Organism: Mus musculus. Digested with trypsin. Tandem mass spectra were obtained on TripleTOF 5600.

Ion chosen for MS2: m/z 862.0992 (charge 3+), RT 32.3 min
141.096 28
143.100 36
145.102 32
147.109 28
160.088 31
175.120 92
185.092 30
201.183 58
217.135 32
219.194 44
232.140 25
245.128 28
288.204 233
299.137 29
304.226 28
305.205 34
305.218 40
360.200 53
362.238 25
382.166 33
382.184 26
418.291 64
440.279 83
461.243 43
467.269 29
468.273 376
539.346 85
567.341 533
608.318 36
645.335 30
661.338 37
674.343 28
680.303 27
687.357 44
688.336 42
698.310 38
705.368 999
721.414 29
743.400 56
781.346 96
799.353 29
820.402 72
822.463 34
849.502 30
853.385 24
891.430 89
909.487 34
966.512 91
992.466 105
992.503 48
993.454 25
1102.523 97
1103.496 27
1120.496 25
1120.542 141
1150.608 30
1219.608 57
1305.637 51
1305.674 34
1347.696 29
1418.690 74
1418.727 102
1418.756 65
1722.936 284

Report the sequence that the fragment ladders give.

Converting the precursor at m/z 862.0992 (3+) to neutral mass gives 2583.276 Da.

We read the y series from the C-terminus, starting from water plus a proton (19.018):
y1 175.120: +156.102 = R
y2 232.140: +57.020 = G
y(n) 360.200: +128.060 = a gap, perhaps Q, or A + G
y(n) 461.243: +101.043 = T
y(n) 608.318: +147.075 = F
y(n) 705.368: +97.050 = P
y(n) 820.402: +115.034 = D
y(n) 891.430: +71.028 = A
y(n) 992.466: +101.036 = T
y(n) 1120.542: +128.076 = Q
y(n) 1219.608: +99.066 = V
From the last y ion up to MH+: 1364.68 = an unresolved gap

b-ion series, N-terminus onward, starting at 1.007 (a proton):
b1 468.273: +467.266 = Y with the terminal +304.21
b2 567.341: +99.068 = V
b4 721.414: +154.073 = a gap, perhaps G + P
b5 822.463: +101.049 = T
b6 909.487: +87.024 = S
b7 966.512: +57.025 = G
b9 1150.608: +184.096 = a gap, perhaps P + S

Across the two ladders, b 1150.608 to the complement of y 1219.608: 215.07 = a gap, perhaps N + T, or Q + S

The steps fix [+304.2054]-YV(154.073 Da)TSG(184.096 Da)(215.07 Da)VQTADPFT(128.060 Da)GR, where a mass stands for residues that they leave open.

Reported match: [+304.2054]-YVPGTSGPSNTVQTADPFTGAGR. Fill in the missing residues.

Gap 154.073 -> PG (154.074)
Gap 184.096 -> PS (184.085)
Gap 215.07 -> NT (215.091)
Gap 128.060 -> GA (128.059)
The peptide's calculated mass is 2583.287 Da.

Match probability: 99%
Explained peaks: y1 (175.120) | y2 (232.140) | y4 (360.200) | y5 (461.243) | y6 (608.318) | y7 (705.368) | y8 (820.402) | y9 (891.430) | y10 (992.466) | y11 (1120.542) | y12 (1219.608) | b1 (468.273) | b2 (567.341) | b4 (721.414) | b5 (822.463) | b6 (909.487) | b7 (966.512) | b9 (1150.608) | y7-H2O (687.357) | y7-NH3 (688.336) | y11-H2O (1102.523) | y11-NH3 (1103.496) | b11-H2O (1347.696) | a1 (440.279) | a2 (539.346) | int. PS (185.092) | int. PF-CO (217.135) | int. PF (245.128) | int. PSN (299.137)